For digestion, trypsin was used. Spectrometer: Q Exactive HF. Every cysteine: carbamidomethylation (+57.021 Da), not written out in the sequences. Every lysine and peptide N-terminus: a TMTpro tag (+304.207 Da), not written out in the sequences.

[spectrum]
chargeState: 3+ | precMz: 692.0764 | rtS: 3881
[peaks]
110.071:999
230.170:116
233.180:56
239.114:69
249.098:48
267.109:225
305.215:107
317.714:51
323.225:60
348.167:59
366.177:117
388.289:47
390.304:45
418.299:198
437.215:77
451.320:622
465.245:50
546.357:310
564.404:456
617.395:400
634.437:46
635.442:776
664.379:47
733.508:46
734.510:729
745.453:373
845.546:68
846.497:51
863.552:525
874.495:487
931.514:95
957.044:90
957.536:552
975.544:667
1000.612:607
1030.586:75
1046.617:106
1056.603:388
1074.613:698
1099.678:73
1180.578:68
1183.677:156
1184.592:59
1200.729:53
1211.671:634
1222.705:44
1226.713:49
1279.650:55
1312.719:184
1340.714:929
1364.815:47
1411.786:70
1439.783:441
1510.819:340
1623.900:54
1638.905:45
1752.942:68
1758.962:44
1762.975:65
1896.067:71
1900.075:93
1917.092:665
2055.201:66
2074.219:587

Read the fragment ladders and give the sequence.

At charge 3+, a precursor m/z of 692.0764 gives a neutral mass of 2073.207 Da.

y series (read from the C-terminus; start 19.018, water plus a proton):
y1 451.320: +432.302 = K(+304.21)
y2 564.404: +113.084 = L/I
y3 635.442: +71.038 = A
y4 734.510: +99.068 = V
y5 863.552: +129.042 = E
y6 1000.612: +137.060 = H
y7 1099.678: +99.066 = V
y8 1200.729: +101.051 = T
MH+ exceeds the last y ion by 873.49, corresponding to an unassigned stretch

b series from the N-terminal end, starting value H+ (1.007):
b1 418.299: +417.292 = L/I with the terminal +304.21
b2 546.357: +128.058 = Q
b3 617.395: +71.038 = A
b4 745.453: +128.058 = Q
b5 874.495: +129.042 = E
b6 975.544: +101.049 = T
b7 1074.613: +99.069 = V
b8 1211.671: +137.058 = H
b9 1340.714: +129.043 = E
b10 1439.783: +99.069 = V
b11 1510.819: +71.036 = A
b12 1623.900: +113.081 = L/I
From the final b ion to the whole peptide (MH+ minus water): 432.30 = K(+304.21)

Match: LQAQETVHEVALK, calculated mass 2073.208 Da. Telling L from I takes more than these masses.

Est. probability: 99%
Fragment matches:
m/z 110.071: immonium H
m/z 1340.714: b9
m/z 635.442: y3
m/z 734.510: y4
m/z 1074.613: b7
m/z 975.544: b6
m/z 1211.671: b8
m/z 451.320: y1
m/z 1000.612: y6
m/z 2074.219: prec
m/z 957.536: b6-H2O
m/z 863.552: y5
m/z 874.495: b5
m/z 564.404: y2
m/z 1439.783: b10
m/z 617.395: b3
m/z 1056.603: b7-H2O
m/z 745.453: b4
m/z 1510.819: b11
m/z 546.357: b2
m/z 267.109: internal-HE
m/z 418.299: b1
m/z 1312.719: a9
m/z 1183.677: a8
m/z 366.177: internal-VHE
m/z 305.215: whole tag
m/z 1046.617: a7
m/z 437.215: internal-HEVA
m/z 1099.678: y7
m/z 1411.786: a10
m/z 239.114: internal-HE-CO
m/z 845.546: y5-H2O
m/z 348.167: internal-VHE-H2O
m/z 1623.900: b12
m/z 1200.729: y8
m/z 846.497: a5
m/z 465.245: internal-VHEV
m/z 249.098: internal-HE-H2O
m/z 390.304: a1
m/z 1638.905: y12-H2O